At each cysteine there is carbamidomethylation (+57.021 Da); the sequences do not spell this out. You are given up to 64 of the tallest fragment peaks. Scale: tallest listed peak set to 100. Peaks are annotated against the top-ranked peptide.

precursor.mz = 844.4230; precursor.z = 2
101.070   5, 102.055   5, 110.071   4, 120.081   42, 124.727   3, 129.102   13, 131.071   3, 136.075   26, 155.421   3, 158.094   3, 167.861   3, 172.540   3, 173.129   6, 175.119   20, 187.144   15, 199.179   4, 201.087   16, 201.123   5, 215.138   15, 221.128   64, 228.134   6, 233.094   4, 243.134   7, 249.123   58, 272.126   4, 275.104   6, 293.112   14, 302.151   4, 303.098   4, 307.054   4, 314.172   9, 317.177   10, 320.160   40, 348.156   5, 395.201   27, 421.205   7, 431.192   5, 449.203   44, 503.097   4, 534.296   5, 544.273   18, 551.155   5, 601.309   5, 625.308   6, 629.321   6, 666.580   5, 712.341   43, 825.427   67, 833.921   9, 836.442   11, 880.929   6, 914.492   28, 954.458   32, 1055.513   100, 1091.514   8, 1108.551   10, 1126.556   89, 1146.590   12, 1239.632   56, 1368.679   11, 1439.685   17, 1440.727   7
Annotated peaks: [(175.119, "y1+"), (395.201, "y3+"), (625.308, "y5+"), (712.341, "y6+"), (825.427, "y7+"), (954.458, "y8+"), (1055.513, "y9+"), (1126.556, "y10+"), (1239.632, "y11+"), (1368.679, "y12+"), (249.123, "b2+"), (320.160, "b3+"), (449.203, "b4+"), (158.094, "y1-NH3+"), (1108.551, "y10-H2O+"), (302.151, "b3-H2O+"), (431.192, "b4-H2O+"), (544.273, "b5-H2O+"), (221.128, "a2+"), (421.205, "a4+"), (173.129, "internal IS-CO"), (201.087, "internal AE"), (201.123, "internal IS"), (215.138, "internal EI-CO"), (243.134, "internal EI"), (314.172, "internal AEI"), (348.156, "internal FAE"), (102.055, "imm. E"), (120.081, "imm. F"), (136.075, "imm. Y")]
ID: TFAEIATEISMVGYR
ID confidence: 99%
Other possibilities: -
Formula: C75H118N18O24S | Mass error: +1.6 ppm | Bonds covered: 11 of 14 | Protein match: Dynein heavy chain at 62B (Dhc62B, Q7KVA7) | Protein's organism: Drosophila melanogaster | Order not fixed by the main ion series: T1-F2, M11-V12, G13-Y14

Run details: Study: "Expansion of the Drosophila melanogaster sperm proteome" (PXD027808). organism=Drosophila melanogaster. The sample: strain: w1118; material: sperm from seminal vesicles; time: 7 days old; medium: cornmeal medium. Proteolysis was carried out with trypsin. The spectra were recorded on Q Exactive.